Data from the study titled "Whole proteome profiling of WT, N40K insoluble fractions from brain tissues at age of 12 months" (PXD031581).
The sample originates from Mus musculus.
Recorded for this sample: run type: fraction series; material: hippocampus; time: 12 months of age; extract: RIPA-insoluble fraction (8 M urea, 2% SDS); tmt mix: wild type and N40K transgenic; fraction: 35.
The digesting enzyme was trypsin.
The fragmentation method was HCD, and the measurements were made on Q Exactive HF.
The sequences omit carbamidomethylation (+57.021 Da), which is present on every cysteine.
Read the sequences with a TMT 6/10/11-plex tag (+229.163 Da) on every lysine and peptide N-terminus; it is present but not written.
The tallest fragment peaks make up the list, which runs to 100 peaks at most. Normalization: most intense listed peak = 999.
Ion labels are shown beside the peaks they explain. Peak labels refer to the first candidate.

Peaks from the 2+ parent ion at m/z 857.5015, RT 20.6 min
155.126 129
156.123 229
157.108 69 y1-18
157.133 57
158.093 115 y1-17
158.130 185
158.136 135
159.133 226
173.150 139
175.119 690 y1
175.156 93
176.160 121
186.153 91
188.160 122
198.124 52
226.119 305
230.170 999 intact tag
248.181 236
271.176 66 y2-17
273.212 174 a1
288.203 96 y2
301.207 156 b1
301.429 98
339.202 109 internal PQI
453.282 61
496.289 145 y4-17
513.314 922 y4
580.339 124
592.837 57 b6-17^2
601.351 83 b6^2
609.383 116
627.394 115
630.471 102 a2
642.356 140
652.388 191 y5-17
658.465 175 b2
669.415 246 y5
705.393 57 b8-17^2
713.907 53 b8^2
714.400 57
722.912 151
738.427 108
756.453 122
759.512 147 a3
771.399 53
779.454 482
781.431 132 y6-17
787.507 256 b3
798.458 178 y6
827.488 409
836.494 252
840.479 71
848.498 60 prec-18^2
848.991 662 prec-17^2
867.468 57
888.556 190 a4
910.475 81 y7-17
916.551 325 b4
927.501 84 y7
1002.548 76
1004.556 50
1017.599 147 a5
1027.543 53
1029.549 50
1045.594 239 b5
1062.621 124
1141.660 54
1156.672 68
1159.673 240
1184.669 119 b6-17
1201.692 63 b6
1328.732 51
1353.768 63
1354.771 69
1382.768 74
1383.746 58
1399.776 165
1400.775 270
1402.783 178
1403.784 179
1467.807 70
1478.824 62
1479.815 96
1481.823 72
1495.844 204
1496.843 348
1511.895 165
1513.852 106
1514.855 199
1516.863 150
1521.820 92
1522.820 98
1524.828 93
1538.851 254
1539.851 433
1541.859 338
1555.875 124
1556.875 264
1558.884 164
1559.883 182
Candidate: AKEEERPQIR (90%)
Mods: only the fixed ones
Monoisotopic mass: 1712.9939 Da
Error: -3.2 ppm
Bonds covered: 8 of 9
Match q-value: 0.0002
Source protein: Unconventional myosin-Va (Myo5a, Q99104)
Position in protein: 1188-1197
Taxon: Mus musculus
Stretches of unproven order: P7-Q8